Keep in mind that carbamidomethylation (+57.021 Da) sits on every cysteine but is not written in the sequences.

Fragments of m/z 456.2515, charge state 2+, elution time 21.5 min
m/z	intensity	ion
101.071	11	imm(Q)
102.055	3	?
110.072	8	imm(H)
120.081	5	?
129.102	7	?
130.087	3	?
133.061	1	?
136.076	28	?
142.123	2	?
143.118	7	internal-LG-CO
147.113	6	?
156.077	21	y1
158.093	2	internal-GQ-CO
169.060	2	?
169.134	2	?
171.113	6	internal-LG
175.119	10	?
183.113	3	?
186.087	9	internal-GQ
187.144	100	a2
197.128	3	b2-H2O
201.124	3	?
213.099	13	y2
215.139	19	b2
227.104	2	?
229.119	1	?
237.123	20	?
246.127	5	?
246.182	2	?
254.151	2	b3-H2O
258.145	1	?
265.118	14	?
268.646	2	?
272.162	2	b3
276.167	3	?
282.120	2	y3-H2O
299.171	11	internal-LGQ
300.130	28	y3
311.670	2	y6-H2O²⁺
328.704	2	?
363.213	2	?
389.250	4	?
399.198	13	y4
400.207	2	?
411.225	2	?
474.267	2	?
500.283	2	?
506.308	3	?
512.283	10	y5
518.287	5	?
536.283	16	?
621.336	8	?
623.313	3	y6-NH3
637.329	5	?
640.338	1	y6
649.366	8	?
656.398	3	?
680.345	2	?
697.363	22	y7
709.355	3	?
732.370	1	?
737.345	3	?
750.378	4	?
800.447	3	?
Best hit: TLGQLVSGH [firm]
Mods: none
Precursor mass error: +1.3 ppm
Matched intensity: 59%
Bonds covered: 7 of 8
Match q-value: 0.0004
Residues the ladder does not order: T1-L2

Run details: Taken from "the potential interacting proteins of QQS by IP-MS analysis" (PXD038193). Material from Arabidopsis thaliana was analysed. Sample details: material: anthers; time: flower stage 12-15; genotype: QQS overexpression (35S:QQS-GFP); extract: anti-GFP immunoprecipitation. The proteins underwent trypsin digestion. Setup: LTQ, HCD.